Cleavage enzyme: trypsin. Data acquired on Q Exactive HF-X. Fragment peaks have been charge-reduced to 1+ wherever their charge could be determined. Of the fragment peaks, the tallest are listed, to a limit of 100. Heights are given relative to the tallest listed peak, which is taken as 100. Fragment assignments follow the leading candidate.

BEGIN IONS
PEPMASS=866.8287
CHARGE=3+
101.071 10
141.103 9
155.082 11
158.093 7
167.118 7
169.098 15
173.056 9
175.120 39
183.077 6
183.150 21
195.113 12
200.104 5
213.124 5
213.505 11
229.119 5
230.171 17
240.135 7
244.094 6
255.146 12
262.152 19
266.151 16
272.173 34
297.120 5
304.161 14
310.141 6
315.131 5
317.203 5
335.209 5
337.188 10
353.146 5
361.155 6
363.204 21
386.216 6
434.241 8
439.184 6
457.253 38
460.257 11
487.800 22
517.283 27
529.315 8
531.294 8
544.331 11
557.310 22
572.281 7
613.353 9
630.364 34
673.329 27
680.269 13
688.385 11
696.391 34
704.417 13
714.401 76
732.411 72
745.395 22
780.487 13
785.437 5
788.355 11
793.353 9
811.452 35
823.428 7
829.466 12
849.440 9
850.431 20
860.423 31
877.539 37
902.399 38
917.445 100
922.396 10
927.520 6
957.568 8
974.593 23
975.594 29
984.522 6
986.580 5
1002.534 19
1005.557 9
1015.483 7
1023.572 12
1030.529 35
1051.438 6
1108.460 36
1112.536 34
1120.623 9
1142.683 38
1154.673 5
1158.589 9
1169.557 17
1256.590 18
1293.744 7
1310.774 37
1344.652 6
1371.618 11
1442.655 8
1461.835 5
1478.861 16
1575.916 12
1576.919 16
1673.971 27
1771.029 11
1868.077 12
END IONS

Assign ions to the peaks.
158.093,y1-NH3
175.120,y1
230.171,cleaved tag
240.135,internal APA
255.146,y2-NH3
266.151,internal PPA
272.173,y2
317.203,b1
337.188,internal PAPA
363.204,internal PPPA
434.241,internal PPAPA
460.257,internal PPPPA
487.800,y9²⁺
531.294,internal PPPAPA
544.331,b3
557.310,internal PPPPPA
613.353,b4-H2O
704.417,a5
714.401,b5-H2O
732.411,b5
780.487,y7
811.452,b6-H2O
829.466,b6
877.539,y8
957.568,y9-NH3
974.593,y9
1005.557,b8-H2O
1023.572,b8
1120.623,b9
1142.683,y11
1293.744,y13-NH3
1310.774,y13
1461.835,y15-NH3
1478.861,y15
1575.916,y16
1576.919,y16 13C

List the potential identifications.
(tmt)-SLNSTPPPPPAPAPAPPPALARPR
Posterior probability: 99%

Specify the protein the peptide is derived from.
Epidermal growth factor receptor kinase substrate 8-like protein 1 (EPS8L1, Q8TE68), residues 549 to 572.

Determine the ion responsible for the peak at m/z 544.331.
m/z 544.331, ion b3, the first 3 residues (SLN), charge 1+.